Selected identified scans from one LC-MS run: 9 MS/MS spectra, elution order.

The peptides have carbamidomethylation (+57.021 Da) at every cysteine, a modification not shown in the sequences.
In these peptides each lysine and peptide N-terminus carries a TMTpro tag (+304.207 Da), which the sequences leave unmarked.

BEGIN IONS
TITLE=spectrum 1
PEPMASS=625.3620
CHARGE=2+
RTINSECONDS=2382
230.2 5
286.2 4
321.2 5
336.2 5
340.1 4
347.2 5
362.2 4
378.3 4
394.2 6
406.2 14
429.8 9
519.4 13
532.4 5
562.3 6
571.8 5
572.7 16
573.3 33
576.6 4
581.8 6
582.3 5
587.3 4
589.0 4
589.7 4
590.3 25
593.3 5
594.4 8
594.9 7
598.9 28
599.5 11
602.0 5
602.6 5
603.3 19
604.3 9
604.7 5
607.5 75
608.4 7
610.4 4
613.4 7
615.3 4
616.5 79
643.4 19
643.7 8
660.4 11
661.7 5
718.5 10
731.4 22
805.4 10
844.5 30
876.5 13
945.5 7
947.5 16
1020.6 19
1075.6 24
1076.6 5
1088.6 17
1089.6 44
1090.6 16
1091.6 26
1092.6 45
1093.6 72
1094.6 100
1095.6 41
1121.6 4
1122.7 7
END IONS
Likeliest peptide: TIAQSAAQR (high)
Explained intensity: 29%
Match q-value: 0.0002
Protein match: Putative D-aminoacylase (KY5_5126c, A0A291QF86)
Explained peaks: [(286.2, "y2-17"), (378.3, "a1"), (406.2, "b1"), (519.4, "b2"), (532.4, "y5"), (590.3, "b3"), (616.5, "p-18^2+"), (643.4, "y6-17"), (660.4, "y6"), (718.5, "b4"), (731.4, "y7"), (805.4, "b5"), (844.5, "y8"), (876.5, "b6"), (947.5, "b7"), (1075.6, "b8"), (1076.6, "b8 M+1")]

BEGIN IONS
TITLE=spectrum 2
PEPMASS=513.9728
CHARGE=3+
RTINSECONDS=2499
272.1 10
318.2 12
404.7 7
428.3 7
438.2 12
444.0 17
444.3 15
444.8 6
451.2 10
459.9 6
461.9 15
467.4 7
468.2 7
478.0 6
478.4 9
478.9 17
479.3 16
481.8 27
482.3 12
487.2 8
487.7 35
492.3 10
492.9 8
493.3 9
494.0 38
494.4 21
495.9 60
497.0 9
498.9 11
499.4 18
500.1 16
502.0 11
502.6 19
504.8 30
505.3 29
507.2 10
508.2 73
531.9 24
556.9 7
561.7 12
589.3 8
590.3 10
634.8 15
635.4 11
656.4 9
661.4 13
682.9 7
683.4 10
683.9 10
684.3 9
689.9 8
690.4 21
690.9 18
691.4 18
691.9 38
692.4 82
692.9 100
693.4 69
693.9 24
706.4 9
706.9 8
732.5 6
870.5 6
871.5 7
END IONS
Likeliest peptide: LTAAASGHVRPR (fairly high)
Explained intensity: 14%
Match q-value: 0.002
Protein match: Ferrichrome ABC transporter (KY5_7835, A0A291QN08)
Explained peaks: [(272.1, "y2"), (404.7, "y7^2+"), (428.3, "y3"), (507.2, "b8^2+"), (508.2, "p-18^3+"), (556.9, "b9^2+"), (590.3, "b3"), (634.8, "b10^2+"), (661.4, "b4"), (683.4, "b11^2+"), (732.5, "b5")]

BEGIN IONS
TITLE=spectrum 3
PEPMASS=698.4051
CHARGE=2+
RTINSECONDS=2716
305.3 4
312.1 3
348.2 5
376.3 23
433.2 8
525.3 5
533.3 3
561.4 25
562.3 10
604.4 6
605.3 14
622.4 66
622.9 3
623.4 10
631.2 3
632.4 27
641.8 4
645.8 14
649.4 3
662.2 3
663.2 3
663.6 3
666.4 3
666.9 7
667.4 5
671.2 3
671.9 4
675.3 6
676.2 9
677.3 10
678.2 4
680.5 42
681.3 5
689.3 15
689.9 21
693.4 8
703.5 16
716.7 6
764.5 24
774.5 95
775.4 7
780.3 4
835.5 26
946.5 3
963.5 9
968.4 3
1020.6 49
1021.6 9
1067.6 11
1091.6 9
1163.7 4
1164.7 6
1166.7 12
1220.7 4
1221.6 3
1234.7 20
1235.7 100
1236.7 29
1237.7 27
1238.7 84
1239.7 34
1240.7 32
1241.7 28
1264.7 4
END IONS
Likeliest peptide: AGQAAAPPVGPR (high)
Explained intensity: 42%
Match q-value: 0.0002
Protein match: Yip1 domain-containing protein (KY5_4220c, A0A291QCD6)
Explained peaks: [(348.2, "a1"), (376.3, "b1"), (433.2, "b2"), (525.3, "y5"), (533.3, "a3"), (561.4, "b3"), (562.3, "b3 M+1"), (622.4, "y6"), (632.4, "b4"), (689.3, "p-18^2+"), (693.4, "y7"), (703.5, "b5"), (764.5, "y8"), (774.5, "b6"), (775.4, "b6 M+1"), (835.5, "y9"), (946.5, "y10-17"), (963.5, "y10"), (1020.6, "y11"), (1021.6, "y11 M+1"), (1067.6, "b9")]

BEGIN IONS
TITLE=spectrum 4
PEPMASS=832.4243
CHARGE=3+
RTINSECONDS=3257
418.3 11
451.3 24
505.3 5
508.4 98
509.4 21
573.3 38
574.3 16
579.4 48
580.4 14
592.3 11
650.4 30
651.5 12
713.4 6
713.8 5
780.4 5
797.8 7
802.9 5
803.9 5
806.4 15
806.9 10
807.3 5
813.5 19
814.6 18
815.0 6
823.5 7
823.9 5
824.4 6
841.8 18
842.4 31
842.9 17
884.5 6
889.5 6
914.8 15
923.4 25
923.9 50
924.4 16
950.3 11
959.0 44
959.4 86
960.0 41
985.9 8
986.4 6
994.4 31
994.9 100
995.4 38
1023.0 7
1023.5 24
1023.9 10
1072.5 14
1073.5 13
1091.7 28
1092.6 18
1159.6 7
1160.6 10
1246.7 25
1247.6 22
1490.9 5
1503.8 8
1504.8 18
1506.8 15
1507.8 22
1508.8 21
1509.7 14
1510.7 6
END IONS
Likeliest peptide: GPGTSGQTSGQYDAAYAAGK (fairly high)
Explained intensity: 44%
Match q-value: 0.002
Protein match: DUF3566 domain-containing protein (KY5_4069, A0A291QC69)
Explained peaks: [(451.3, "y1"), (508.4, "y2"), (509.4, "y2 M+1"), (579.4, "y3"), (580.4, "y3 M+1"), (650.4, "y4"), (651.5, "y4 M+1"), (713.4, "b12^2+"), (806.4, "b14^2+"), (813.5, "y5"), (842.4, "b15^2+"), (884.5, "y6"), (889.5, "b7"), (923.4, "b16^2+"), (959.4, "b17^2+"), (994.9, "b18^2+"), (1023.5, "b19^2+")]

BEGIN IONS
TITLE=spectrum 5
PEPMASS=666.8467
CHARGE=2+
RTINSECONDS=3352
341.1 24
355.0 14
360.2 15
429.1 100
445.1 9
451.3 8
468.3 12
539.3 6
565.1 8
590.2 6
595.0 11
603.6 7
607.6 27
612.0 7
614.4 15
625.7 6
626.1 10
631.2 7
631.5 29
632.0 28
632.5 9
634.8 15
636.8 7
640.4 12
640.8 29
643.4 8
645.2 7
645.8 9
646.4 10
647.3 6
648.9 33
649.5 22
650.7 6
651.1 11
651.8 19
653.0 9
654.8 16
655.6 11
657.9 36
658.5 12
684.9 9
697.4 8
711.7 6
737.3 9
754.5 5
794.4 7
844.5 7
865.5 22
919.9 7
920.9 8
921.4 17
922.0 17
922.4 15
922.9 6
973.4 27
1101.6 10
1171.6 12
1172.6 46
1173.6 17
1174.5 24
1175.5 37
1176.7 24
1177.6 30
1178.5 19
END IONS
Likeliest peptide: YASAFEQGR (fairly high)
Explained intensity: 16%
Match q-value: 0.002
Protein match: Signal transduction response regulator / Disease resistance domain-containing protein (KY5_5744c, A0A291QGM9)
Explained peaks: [(360.2, "y3"), (468.3, "b1"), (539.3, "b2"), (626.1, "b3"), (657.9, "p-18^2+"), (697.4, "b4"), (794.4, "y7"), (844.5, "b5"), (865.5, "y8"), (973.4, "b6"), (1101.6, "b7")]

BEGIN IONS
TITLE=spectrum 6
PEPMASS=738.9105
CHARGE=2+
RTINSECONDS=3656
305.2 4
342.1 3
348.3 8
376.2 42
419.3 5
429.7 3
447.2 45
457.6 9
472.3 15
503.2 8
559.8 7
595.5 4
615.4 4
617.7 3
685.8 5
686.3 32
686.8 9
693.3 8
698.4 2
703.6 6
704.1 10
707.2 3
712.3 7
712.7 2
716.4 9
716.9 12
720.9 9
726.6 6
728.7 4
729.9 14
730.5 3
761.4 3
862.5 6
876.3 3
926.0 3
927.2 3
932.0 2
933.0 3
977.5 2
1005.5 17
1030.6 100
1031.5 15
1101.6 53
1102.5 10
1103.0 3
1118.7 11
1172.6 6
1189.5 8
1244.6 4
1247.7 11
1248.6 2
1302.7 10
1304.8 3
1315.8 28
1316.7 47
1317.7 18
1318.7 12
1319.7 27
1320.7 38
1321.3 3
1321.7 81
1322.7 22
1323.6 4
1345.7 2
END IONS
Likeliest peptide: AAPATCELALR (high)
Explained intensity: 45%
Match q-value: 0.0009
Protein match: GH64 domain-containing protein (KY5_7068c, A0A291QKP8)
Explained peaks: [(342.1, "y3-17"), (348.3, "a1"), (376.2, "b1"), (419.3, "a2"), (447.2, "b2"), (472.3, "y4"), (615.4, "b4"), (698.4, "b5-18"), (716.4, "b5"), (729.9, "p-18^2+"), (761.4, "y6"), (862.5, "y7"), (876.3, "b6"), (977.5, "a7"), (1005.5, "b7"), (1030.6, "y9"), (1031.5, "y9 M+1"), (1101.6, "y10"), (1102.5, "y10 M+1"), (1118.7, "b8"), (1172.6, "b9-17"), (1189.5, "b9"), (1302.7, "b10")]

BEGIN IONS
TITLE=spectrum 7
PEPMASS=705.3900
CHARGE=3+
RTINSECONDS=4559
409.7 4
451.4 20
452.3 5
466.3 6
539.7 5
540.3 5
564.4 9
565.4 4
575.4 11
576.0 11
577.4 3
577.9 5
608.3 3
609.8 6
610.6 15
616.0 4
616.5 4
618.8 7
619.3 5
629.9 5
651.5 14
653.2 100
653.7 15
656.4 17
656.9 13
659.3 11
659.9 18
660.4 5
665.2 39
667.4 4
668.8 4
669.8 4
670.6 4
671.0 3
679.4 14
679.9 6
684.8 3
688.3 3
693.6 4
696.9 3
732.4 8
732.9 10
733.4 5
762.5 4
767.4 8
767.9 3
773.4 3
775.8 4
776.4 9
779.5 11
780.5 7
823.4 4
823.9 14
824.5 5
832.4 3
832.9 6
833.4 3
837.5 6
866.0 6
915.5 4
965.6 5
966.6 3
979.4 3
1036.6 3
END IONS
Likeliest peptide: DCTHLFASVQSLK (high)
Explained intensity: 39%
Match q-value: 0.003
Protein match: DNA/RNA helicase of DEAD/DEAH box family (KY5_3020, A0A291Q900)
Explained peaks: [(451.4, "y1"), (452.3, "y1 M+1"), (564.4, "y2"), (565.4, "y2 M+1"), (575.4, "b7^2+"), (651.5, "y3"), (653.2, "a3"), (659.3, "b9-18^2+"), (779.5, "y4"), (780.5, "y4 M+1"), (823.9, "b12-18^2+ or b12-17^2+"), (965.6, "y6"), (966.6, "y6 M+1"), (1036.6, "y7")]

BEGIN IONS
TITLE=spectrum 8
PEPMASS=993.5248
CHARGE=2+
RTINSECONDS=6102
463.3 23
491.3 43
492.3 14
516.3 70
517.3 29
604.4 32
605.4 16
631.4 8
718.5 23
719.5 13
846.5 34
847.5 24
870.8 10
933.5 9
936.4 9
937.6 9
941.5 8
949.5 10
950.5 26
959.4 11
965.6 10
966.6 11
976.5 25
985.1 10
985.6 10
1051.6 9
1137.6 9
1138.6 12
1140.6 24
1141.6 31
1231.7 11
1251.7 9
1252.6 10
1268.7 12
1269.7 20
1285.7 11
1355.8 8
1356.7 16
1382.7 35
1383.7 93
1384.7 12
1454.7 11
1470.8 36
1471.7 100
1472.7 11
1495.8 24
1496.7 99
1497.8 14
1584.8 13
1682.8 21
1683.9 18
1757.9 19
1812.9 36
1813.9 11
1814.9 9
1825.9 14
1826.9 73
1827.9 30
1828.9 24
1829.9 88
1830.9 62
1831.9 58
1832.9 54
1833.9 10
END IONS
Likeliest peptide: WINQFGSFADLVER (high)
Explained intensity: 35%
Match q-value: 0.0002
Protein match: DNA polymerase I (polA, A0A291Q672)
Explained peaks: [(463.3, "a1"), (491.3, "b1"), (492.3, "b1 M+1"), (516.3, "y4"), (517.3, "y4 M+1"), (604.4, "b2"), (605.4, "b2 M+1"), (631.4, "y5"), (718.5, "b3"), (719.5, "b3 M+1"), (846.5, "b4"), (847.5, "b4 M+1"), (936.4, "y8"), (965.6, "a5"), (976.5, "b5-17 or y9-17"), (1137.6, "b7"), (1140.6, "y10"), (1251.7, "y11-17"), (1268.7, "y11"), (1355.8, "b9"), (1382.7, "y12"), (1470.8, "b10"), (1495.8, "y13"), (1682.8, "b12"), (1683.9, "b12 M+1")]

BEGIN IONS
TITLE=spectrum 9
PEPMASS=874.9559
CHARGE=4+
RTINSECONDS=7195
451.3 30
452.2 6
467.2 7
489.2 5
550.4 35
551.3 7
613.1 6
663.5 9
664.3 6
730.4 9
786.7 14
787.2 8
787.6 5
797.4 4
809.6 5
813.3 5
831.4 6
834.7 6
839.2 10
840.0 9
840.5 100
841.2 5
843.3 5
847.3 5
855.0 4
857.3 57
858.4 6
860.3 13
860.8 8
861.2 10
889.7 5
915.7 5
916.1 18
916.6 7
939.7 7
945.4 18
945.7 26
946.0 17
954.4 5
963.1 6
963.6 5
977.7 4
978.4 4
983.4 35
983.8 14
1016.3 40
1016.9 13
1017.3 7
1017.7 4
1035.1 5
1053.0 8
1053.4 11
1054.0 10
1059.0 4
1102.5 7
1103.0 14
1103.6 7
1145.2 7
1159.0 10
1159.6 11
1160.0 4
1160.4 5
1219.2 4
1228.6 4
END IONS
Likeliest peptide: TTFTEETETDLFGEQAVLCGGTAALVK (fairly high)
Explained intensity: 22%
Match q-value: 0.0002
Protein match: Ketol-acid reductoisomerase (NADP(+)) (ilvC, A0ABY3WLM2)
Explained peaks: [(451.3, "y1"), (452.2, "y1 M+1"), (550.4, "y2"), (551.3, "y2 M+1"), (663.5, "y3"), (730.4, "b10^2+"), (945.7, "y7-18"), (963.1, "y16^2+"), (963.6, "y7"), (1053.4, "b16^2+"), (1103.0, "b17^2+"), (1159.0, "b18^2+")]

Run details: Species of origin: Streptomyces formicae. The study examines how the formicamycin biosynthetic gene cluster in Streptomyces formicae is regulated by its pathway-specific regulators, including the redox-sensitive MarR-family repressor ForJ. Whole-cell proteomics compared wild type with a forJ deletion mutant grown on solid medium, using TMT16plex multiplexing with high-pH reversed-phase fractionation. Sample conditions: material: whole-cell biomass; medium: SFM agar; time: 5 days growth. Cleavage enzyme: trypsin. The instrument in this experiment was Orbitrap Eclipse; ions were fragmented by CID. Fragment tolerance: 0.5 m/z.